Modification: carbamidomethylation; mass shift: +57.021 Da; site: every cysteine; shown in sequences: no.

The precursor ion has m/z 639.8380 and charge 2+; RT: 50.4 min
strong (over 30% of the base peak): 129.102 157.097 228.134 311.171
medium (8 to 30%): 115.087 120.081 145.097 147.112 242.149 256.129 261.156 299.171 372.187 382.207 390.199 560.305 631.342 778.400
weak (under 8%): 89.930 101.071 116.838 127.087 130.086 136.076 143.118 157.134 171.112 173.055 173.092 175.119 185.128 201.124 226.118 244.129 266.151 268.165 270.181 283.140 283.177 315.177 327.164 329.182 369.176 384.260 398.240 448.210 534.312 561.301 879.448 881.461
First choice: (carb)-LATATFAGIENK
Probability correct: 99%
Close rivals: n/a
Chemical formula: C56H91N15O19; Share of listed intensity explained: 73%; From protein: Electrogenic aspartate/glutamate antiporter SLC25A12, mitochondrial (SLC25A12, O75746); Protein positions: 641-652
Peak labels:
- y1 +K, 147.112
- y2 +N, 261.156
- y3 +E, 390.199
- y5 +GI, 560.305
- y6 +A, 631.342
- y8 +TF, 879.448
- b1 +(carb)-L, 157.097
- b2 +A, 228.134
- b3 +T, 329.182
- y1-NH3, 130.086
- y2-NH3, 244.129
- y3-H2O, 372.187
- b3-H2O, 311.171
- b4-H2O, 382.207
- a1, 129.102
- int(GI-CO), 143.118
- int(AT-CO), 145.097
- int(GI), 171.112
- int(AT), 173.092
- int(AGI), 242.149
- imm(F), 120.081

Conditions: Derived from Homo sapiens. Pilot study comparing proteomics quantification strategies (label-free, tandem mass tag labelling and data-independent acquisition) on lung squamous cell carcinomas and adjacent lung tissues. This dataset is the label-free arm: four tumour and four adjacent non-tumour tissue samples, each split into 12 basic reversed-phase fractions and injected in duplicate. Enzyme: trypsin. Acquired with HCD fragmentation.